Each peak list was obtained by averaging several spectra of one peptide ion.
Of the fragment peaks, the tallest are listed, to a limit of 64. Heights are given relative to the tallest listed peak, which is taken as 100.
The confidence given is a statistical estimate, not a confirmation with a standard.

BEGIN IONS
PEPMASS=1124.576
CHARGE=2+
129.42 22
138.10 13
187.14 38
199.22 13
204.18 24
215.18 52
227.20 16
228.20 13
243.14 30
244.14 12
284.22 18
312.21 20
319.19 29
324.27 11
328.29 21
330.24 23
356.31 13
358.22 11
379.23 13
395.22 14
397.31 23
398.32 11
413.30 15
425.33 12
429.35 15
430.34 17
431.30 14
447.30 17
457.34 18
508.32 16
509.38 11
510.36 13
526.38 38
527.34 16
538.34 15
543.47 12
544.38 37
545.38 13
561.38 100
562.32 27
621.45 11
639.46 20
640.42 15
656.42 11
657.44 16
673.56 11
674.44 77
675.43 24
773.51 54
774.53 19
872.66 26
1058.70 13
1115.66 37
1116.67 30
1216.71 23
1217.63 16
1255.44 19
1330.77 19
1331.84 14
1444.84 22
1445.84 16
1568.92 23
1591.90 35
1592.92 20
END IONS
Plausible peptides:
1. TLLESIFNNTGGEVVINQDGK - 0.99
Calculated mass: 2247.1383 Da
Intensity explained: 63%
Cleavages seen: 16 of 20
Marked peaks:
187.14  a2
204.18  y2
215.18  b2
319.19  y3
328.29  b3
429.35  a4 or y4-H2O
430.34  y4-NH3
447.30  y4
457.34  b4
526.38  b5-H2O
527.34  b5-H2O 13C
544.38  b5
545.38  b5 13C
561.38  y5
562.32  y5 13C
639.46  b6-H2O
656.42  y6-H2O
657.44  b6
674.44  y6
675.43  y6 13C
773.51  y7
774.53  y7 13C
872.66  y8
1058.70  y10
1216.71  y12
1217.63  y12 13C
1330.77  y13
1331.84  y13 13C
1444.84  y14
1445.84  y14 13C
1591.90  y15
1592.92  y15 13C

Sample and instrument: Source organism: Zea mays. Fragmentation = HCD. The fragment scans are low resolution (about ±0.5 m/z).